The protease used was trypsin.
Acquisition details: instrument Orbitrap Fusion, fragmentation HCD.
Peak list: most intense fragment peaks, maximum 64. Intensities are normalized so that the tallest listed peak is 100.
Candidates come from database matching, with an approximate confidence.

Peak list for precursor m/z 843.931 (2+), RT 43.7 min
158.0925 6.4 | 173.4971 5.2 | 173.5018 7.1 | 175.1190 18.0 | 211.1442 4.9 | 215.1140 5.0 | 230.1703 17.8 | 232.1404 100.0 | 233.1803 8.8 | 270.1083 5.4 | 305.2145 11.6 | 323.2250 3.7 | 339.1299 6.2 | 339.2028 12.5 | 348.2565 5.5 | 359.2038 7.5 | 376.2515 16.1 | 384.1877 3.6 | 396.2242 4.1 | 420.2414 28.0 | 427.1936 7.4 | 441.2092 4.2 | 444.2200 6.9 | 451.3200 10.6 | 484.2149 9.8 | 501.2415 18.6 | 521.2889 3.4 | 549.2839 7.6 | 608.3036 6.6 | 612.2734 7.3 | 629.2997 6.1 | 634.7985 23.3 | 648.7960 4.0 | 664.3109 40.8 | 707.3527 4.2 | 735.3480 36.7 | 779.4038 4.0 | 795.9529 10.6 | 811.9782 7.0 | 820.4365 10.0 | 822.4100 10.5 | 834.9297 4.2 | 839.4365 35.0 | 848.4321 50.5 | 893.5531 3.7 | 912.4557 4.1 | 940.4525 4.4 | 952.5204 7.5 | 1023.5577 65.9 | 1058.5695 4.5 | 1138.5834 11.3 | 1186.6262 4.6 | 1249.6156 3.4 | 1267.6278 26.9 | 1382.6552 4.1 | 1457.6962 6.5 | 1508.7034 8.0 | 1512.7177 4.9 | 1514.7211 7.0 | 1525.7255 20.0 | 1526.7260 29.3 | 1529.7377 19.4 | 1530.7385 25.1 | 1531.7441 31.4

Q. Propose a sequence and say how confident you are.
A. (tmtpro)-DEDALPLQGPDGR
Probability correct: 99%

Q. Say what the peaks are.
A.
175.1190  y1
232.1404  y2
444.2200  y4
501.2415  y5
629.2997  y6
839.4365  y8
952.5204  y9
1023.5577  y10
1138.5834  y11
1267.6278  y12
420.2414  b1
549.2839  b2
664.3109  b3
735.3480  b4
848.4321  b5
1058.5695  b7
1186.6262  b8
158.0925  y1-NH3
215.1140  y2-NH3
427.1936  y4-NH3
484.2149  y5-NH3
612.2734  y6-NH3
822.4100  y8-NH3
1249.6156  y12-H2O
521.2889  a2
707.3527  a4
820.4365  a5
834.9297  precursor-H2O 2+
211.1442  internal LP
270.1083  internal GPD
339.2028  internal PLQ
396.2242  internal PLQG
608.3036  internal PLQGPD
305.2145  cleaved tag

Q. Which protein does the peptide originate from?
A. Receptor expression-enhancing protein (Reep2, A0A0G2K1L5), residues 168 to 180 (not unique: other genes encoding it, 1).

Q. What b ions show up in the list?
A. b1, b2, b3, b4, b5, b7 and b8.

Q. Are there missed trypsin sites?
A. None.